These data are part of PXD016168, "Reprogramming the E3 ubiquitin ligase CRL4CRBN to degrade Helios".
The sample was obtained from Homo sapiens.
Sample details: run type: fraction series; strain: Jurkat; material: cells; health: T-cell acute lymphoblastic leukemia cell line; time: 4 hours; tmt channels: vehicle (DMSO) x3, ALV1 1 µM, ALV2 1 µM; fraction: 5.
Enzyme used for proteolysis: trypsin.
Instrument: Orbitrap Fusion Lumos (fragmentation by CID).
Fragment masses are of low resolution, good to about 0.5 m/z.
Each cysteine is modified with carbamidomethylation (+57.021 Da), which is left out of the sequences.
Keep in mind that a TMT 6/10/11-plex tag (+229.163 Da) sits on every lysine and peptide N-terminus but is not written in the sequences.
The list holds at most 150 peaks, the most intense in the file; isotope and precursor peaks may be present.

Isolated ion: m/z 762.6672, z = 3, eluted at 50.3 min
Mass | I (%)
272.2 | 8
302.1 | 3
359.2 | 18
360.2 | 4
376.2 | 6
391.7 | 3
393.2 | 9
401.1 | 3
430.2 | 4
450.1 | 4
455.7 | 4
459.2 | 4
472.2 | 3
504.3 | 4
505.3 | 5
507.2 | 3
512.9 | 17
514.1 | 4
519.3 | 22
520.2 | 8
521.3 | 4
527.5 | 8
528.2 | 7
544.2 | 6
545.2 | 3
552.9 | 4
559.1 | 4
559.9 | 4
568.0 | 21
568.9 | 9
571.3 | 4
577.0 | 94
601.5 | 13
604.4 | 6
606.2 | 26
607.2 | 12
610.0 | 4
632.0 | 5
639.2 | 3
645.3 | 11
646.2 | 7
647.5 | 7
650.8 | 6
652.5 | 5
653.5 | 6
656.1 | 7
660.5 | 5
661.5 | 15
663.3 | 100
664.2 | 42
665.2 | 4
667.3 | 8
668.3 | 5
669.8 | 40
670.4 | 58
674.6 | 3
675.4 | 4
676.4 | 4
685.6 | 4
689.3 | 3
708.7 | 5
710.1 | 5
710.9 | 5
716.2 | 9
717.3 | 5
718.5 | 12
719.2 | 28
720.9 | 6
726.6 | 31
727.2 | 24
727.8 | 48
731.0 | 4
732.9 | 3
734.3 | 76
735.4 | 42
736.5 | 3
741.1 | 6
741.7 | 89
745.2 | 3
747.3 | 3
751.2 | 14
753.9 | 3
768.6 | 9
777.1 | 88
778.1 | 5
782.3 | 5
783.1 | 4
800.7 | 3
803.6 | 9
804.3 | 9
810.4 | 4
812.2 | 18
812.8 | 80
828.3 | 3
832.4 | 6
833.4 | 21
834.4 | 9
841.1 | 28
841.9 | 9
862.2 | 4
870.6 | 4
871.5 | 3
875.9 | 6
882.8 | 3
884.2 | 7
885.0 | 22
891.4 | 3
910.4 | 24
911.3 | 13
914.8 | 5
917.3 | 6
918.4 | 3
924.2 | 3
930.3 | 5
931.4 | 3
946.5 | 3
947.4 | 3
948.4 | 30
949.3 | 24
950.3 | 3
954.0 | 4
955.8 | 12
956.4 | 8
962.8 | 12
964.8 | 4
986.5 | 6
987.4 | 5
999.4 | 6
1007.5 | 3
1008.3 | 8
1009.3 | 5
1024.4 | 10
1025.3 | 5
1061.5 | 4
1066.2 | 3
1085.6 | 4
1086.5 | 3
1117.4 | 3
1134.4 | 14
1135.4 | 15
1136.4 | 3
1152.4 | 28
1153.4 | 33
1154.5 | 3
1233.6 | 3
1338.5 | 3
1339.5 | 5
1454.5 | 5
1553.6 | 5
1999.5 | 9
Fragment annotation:
y6+	663.3
b8++	577.0
b11++	777.1
b12++	812.8
y7+	734.3
y7+ M+1	735.4
y6+ M+1	664.2
b9++	669.8
y9+	948.4
b13++	841.1
b8+	1152.4
y5+	606.2
b6+	910.4
b10++	727.2
y4+	519.3
y10++	568.0
y8+	833.4
y3+	359.2
b7++	512.9
b8-NH3+	1135.4
y10+	1134.4
b6+ M+1	911.3
b10-H2O++	718.5
y5+ M+1	607.2
y6-H2O+	645.3
b7+	1024.4
y7-H2O+	716.2
b12-H2O++	803.6
b1+	393.2
y8+ M+1	834.4
b16++	1008.3
b4+	667.3
y2+	272.2
y4+ M+1	520.2
b7+ M+1	1025.3
b5+	782.3
b4+ M+1	668.3
y14++	810.4
y3+ M+1	360.2
b2+	450.1
b3+	507.2
y17++	947.4
b9+	1338.5
b8-NH3+ M+1	1136.4
Best candidate: YGGCDQNQWDVAGSCSPR, probability 99%
Modified residues: only the fixed ones
Molecular formula: C91[13C]4H141N28[15N]O33S2
Precursor mass error: +0.2 ppm
Bonds covered: 16 of 17
Neutral mass: 2284.980 Da
Order not fixed by the main ion series: P17-R18